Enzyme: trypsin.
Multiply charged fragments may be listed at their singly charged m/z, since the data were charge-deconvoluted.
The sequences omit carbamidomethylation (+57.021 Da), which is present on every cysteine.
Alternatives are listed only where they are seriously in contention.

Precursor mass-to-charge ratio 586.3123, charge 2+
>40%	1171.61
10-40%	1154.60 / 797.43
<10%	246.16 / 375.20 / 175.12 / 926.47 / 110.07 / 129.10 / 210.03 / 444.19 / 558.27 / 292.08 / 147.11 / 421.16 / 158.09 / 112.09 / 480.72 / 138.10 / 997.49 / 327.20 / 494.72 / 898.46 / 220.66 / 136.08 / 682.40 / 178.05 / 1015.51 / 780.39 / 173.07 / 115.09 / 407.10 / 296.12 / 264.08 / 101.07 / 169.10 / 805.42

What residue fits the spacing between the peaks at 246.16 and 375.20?
Observed 129.04, residue mass 129.04, matched to glutamate (E).

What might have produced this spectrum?
RANQIVDEAR
How sure: confident, 99%
Also possible: none

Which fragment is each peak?
175.12 y(1) +R, 246.16 y(2) +A, 375.20 y(3) +E, 1015.51 y(9), 682.40 b(6), 797.43 b(7) +D, 926.47 b(8) +E, 997.49 b(9) +A, 158.09 y(1)-NH3, 780.39 b(7)-NH3, 1171.61 parent, 101.07 imm Q, 112.09 imm R-NH3

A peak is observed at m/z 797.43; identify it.
It is b(7) at m/z 797.43: the first 7 residues (RANQIVD), charge 1+.

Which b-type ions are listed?
b6, b7, b8 and b9.

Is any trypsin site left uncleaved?
The enzyme failed to cut after R1, giving a count of 1.